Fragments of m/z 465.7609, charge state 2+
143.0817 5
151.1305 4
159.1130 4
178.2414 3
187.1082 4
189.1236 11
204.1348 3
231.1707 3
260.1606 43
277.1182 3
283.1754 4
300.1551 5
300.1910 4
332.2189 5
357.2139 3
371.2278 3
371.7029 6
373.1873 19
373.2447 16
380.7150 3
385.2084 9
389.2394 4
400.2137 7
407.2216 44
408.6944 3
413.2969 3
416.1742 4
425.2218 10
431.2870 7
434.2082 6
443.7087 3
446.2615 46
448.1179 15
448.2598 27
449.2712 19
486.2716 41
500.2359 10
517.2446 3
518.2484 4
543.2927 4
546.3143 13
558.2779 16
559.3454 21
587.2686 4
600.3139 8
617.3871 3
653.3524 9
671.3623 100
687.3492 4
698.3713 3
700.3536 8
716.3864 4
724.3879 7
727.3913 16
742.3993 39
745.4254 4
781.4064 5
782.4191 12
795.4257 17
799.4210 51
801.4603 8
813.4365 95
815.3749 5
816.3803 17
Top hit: GLDVDSLVI - 85% / VIDGDSLLV - 10%
Another sequence also explains some of the peaks.
Chemical formula: C41H71N9O15
Monoisotopic mass: 929.5070 Da
Mass error: +0.3 ppm
Protein: Large ribosomal subunit protein uL22 (RPL17, P18621)
Location: 106-114
Precursor neutral mass: 929.507 Da
Order not shown by the fragments: G1-V4
Identified fragments (best match):
143.0817 5 ?
151.1305 4 ?
159.1130 4 ?
178.2414 3 ?
187.1082 4 ?
189.1236 11 ?
204.1348 3 ?
231.1707 3 y2+
260.1606 43 ?
277.1182 3 ?
283.1754 4 ?
300.1551 5 ?
300.1910 4 ?
332.2189 5 ?
357.2139 3 a4+
371.2278 3 ?
371.7029 6 ?
373.1873 19 ?
373.2447 16 ?
380.7150 3 ?
385.2084 9 b4+
389.2394 4 ?
400.2137 7 ?
407.2216 44 ?
408.6944 3 ?
413.2969 3 ?
416.1742 4 ?
425.2218 10 ?
431.2870 7 y4+
434.2082 6 ?
443.7087 3 ?
446.2615 46 ?
448.1179 15 ?
448.2598 27 ?
449.2712 19 ?
486.2716 41 ?
500.2359 10 b5+
517.2446 3 ?
518.2484 4 ?
543.2927 4 ?
546.3143 13 y5+
558.2779 16 ?
559.3454 21 ?
587.2686 4 b6+
600.3139 8 ?
617.3871 3 ?
653.3524 9 ?
671.3623 100 ?
687.3492 4 ?
698.3713 3 ?
700.3536 8 b7+
716.3864 4 ?
724.3879 7 ?
727.3913 16 ?
742.3993 39 y7-H2O+
745.4254 4 ?
781.4064 5 b8-H2O+
782.4191 12 ?
795.4257 17 ?
799.4210 51 b8+
801.4603 8 ?
813.4365 95 ?
815.3749 5 ?
816.3803 17 ?
Probable co-eluting peptide: TLDDLIAAV/2 at m/z 465.76, with y2+ 189.1236, y3+ 260.1606, y4+ 373.2447, b5+ 558.2779, b6+ 671.3623, y7+ 716.3864, b8+ 813.4365

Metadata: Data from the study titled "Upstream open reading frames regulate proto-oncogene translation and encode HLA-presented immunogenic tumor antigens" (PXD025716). Sample origin: Homo sapiens. Sample conditions: material: CD34-enriched hematopoietic progenitor cells from mobilized blood; clinical group: benign (no hematological malignancy); extract: HLA class I peptides (W6/32 immunoaffinity); method: nano-LC-MS/MS, Orbitrap Fusion Lumos, CID, positive. There was no protease digestion in this experiment. Fragmentation mode: CID.